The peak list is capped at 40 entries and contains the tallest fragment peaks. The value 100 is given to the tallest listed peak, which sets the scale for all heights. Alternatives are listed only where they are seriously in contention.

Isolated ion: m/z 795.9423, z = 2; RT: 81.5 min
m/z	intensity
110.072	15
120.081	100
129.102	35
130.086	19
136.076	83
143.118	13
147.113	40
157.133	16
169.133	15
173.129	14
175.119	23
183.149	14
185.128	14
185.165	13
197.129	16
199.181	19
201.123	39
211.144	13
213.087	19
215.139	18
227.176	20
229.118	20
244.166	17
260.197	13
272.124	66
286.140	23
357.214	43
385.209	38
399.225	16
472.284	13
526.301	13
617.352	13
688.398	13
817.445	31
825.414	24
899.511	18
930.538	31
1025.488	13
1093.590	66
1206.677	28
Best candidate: VGDIIYIEANSGLVK [99%]
Modified residues: none
Mass error: +2.2 ppm
Intensity explained: 60%
Bond coverage: 7 of 14
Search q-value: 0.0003
Order taken from the database: V1-D3, A9-V14
Peak labels:
136.076 imm(Y)
1093.590 y10
272.124 b3
357.214 a4
147.113 y1
201.123 int. DI-CO
385.209 b4
129.102 a2
817.445 y8
930.538 y9
1206.677 y11
286.140 int. GDI
229.118 int. DI
227.176 int. II
130.086 y1-NH3
199.181 int. II-CO
399.225 int. GDII
688.398 y7

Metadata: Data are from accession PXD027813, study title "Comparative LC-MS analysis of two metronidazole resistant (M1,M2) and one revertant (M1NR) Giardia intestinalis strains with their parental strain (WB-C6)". Organism of origin: Giardia lamblia ATCC 50803. Conditions of this sample: material: trophozoite cells; medium: TYI-S-33; strain: WB-C6; genotype: parental, metronidazole sensitive. For digestion, trypsin was used. Instrument: Q Exactive Plus; fragmentation: HCD.